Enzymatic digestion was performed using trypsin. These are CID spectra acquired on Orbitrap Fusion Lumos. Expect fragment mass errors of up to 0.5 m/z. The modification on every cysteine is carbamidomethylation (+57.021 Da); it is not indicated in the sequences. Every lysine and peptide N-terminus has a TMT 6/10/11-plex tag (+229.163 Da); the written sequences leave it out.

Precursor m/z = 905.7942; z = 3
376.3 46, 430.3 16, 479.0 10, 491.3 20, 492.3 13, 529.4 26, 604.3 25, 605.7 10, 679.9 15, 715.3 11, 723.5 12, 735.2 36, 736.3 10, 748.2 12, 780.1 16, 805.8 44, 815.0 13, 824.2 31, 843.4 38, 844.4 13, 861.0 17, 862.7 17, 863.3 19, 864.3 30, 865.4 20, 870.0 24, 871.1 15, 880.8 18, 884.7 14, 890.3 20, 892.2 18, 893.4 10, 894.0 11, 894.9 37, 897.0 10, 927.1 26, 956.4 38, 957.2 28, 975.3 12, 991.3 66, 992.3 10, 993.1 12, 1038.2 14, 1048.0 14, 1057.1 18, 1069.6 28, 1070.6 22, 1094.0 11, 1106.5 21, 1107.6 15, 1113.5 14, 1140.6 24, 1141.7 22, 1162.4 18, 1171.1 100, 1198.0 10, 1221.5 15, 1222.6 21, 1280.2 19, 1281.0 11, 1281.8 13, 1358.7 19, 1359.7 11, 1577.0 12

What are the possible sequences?
AEVWQLLAGCHDNQEMLDK
Posterior probability: 99%

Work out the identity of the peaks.
b15++ 991.3, y1 376.3, b12++ or y18+++ 805.8, b5 843.4, b6 956.4, y4 735.2, y12++ 824.2, y5 864.3, b7 1069.6, b6 M+1 957.2, b3 529.4, y3 604.3, b8 1140.6, b7 M+1 1070.6, b8 M+1 1141.7, y7 1106.5, y2 491.3, y5 M+1 865.4, y9 1358.7, y13++ 880.8, b13++ 862.7, b2 430.3, y7 M+1 1107.6, y8 1221.5, b17++ 1113.5, y12-H2O++ 815.0, b5 M+1 844.4, b11++ 748.2, b4 715.3, y16++ 1094.0, y9 M+1 1359.7, y4 M+1 736.3

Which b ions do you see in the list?
b2, b3, b4, b5, b6, b7, b8, b11, b13, b15 and b17.

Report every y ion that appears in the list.
y1, y2, y3, y4, y5, y7, y8, y9, y12, y13 and y16.